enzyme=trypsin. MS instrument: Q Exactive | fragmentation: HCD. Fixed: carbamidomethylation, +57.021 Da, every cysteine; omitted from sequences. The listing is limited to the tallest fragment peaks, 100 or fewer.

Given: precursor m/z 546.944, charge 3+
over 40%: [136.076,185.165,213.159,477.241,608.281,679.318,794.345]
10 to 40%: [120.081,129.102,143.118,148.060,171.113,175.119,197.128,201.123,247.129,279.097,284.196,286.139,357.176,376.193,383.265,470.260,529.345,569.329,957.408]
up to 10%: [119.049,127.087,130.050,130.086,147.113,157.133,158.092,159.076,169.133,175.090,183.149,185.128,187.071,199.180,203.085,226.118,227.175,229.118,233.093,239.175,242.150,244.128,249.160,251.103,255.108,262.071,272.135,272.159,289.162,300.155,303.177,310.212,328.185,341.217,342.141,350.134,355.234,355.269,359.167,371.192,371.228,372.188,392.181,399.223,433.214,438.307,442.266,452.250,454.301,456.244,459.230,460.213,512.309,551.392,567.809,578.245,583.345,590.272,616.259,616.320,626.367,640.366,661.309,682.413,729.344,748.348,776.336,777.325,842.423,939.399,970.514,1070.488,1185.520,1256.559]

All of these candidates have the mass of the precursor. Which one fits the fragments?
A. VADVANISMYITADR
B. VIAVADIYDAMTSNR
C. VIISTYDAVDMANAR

B; VIAVADIYDAMTSNR. The number of matched b and y ions is 4 for A, 17 for B and 2 for C.

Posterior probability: 0.99
Ions assigned: 136.076 is Imm-Y | 143.118 is internal AV-28 | 157.133 is internal IA-28 | 158.092 is y1-17 | 159.076 is internal AD-28 | 171.113 is internal AV | 175.090 is internal AM-28 | 175.119 is y1 | 185.128 is internal IA | 185.165 is a2 | 187.071 is internal AD | 201.123 is internal DI-28 | 203.085 is internal AM | 213.159 is b2 | 229.118 is internal DI | 233.093 is internal MT | 242.150 is internal AVA | 251.103 is internal YD-28 | 272.135 is y2-17 | 279.097 is internal YD | 284.196 is b3 | 286.139 is internal VAD | 289.162 is y2 | 300.155 is internal ADI | 350.134 is internal YDA | 355.234 is internal IAVA | 355.269 is a4 | 357.176 is internal AVAD | 359.167 is y3-17 | 376.193 is y3 | 383.265 is b4 | 392.181 is internal DIY | 399.223 is internal VADI | 454.301 is b5 | 459.230 is y4-18 | 460.213 is y4-17 | 477.241 is y4 | 569.329 is b6 | 590.272 is y5-18 | 608.281 is y5 | 661.309 is y6-18 | 679.318 is y6 | 682.413 is b7 | 776.336 is y7-18 | 777.325 is y7-17 | 794.345 is y7 | 939.399 is y8-18 | 957.408 is y8 | 1070.488 is y9 | 1185.520 is y10 | 1256.559 is y11